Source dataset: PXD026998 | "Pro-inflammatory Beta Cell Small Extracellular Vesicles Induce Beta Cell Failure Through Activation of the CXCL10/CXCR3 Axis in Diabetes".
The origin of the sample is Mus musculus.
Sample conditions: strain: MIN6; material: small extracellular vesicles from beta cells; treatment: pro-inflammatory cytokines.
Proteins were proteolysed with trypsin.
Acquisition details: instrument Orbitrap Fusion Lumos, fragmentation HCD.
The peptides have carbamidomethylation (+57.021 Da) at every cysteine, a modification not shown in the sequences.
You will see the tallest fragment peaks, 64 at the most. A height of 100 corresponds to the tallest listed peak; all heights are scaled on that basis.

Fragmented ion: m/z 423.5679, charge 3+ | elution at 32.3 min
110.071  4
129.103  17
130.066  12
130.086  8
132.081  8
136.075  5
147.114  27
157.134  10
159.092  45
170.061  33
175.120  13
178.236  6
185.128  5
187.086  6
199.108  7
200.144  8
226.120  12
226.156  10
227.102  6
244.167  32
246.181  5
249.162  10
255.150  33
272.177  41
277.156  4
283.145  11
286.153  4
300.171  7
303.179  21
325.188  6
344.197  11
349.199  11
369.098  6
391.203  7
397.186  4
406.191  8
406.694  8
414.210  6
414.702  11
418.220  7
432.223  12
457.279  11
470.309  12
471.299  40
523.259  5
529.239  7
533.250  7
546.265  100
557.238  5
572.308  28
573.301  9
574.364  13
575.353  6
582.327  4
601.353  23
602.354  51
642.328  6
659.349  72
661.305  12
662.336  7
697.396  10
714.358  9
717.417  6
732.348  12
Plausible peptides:
- KGSALDPEPQVK (99%)
Mass error: +3.7 ppm; Cleavages seen: 6 of 11; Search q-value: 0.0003; Protein: Heterochromatin protein 1-binding protein 3 (Hp1bp3, Q3TEA8); Protein positions: 247-258; Observed mass: 1267.682 Da; Order not shown by the fragments: K1-A4, P7-E8, P9-Q10
Assigned peaks:
| m/z | ion |
|---|---|
| 129.10 | y1-H2O |
| 130.09 | y1-NH3 |
| 147.11 | y1 |
| 246.18 | y2 |
| 255.15 | b3-H2O |
| 344.20 | b4 |
| 349.20 | y6²⁺ |
| 457.28 | b5 |
| 471.30 | y4 |
| 572.31 | b6 |
| 582.33 | y5-H2O |
| 697.40 | y6 |